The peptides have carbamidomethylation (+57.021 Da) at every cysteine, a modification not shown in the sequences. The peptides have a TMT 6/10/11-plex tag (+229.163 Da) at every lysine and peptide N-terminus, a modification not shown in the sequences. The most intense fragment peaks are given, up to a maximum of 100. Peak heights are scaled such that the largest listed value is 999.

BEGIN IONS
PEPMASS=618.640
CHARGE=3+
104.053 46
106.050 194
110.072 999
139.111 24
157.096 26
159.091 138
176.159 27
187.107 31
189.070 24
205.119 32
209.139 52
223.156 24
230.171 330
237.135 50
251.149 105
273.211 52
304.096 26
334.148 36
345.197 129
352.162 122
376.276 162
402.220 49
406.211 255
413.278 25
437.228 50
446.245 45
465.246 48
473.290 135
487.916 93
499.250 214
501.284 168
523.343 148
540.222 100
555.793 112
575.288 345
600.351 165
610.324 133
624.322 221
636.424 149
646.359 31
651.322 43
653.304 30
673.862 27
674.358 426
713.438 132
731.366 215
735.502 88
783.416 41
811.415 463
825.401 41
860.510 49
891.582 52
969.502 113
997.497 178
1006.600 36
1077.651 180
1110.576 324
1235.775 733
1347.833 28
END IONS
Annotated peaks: 106.050 (y1), 205.119 (y2), 446.245 (b2), 575.288 (b3), 674.358 (b4), 811.415 (b5), 406.211 (b5 2+), 997.497 (b6), 499.250 (b6 2+), 1110.576 (b7), 555.793 (b7 2+), 624.322 (b8 2+), 673.862 (b9 2+), 731.366 (b10 2+), 825.401 (b12 2+), 187.107 (y2-H2O), 646.359 (a4), 783.416 (a5), 969.502 (a6), 157.096 (internal GV), 189.070 (internal MG), 209.139 (internal VH-CO), 223.156 (internal LH-CO), 237.135 (internal VH), 251.149 (internal LH), 304.096 (internal DMG), 352.162 (internal HVD), 437.228 (internal HWL), 465.246 (internal LHVD), 104.053 (immonium M), 110.072 (immonium H), 159.091 (immonium W), 230.171 (tag ion)
First choice: SEEVHWLHVDMGVS, firm
Modified residues: only the fixed ones | Molecular formula: C79[13C]4H125N20[15N]O25S | Calculated mass: 1852.8981 Da | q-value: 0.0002 | From protein: Focal adhesion kinase 1 (PTK2, Q05397) | Protein's organism: Homo sapiens | Specificity: one end was not made by the enzyme

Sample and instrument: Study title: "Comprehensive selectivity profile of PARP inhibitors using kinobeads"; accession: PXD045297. Sample from Homo sapiens. Experimental condition: material: lysate mix of HEK293, K-562, HepG2 cells and placenta; method: kinobeads pull-down, TMT labelled. The sample was digested using trypsin.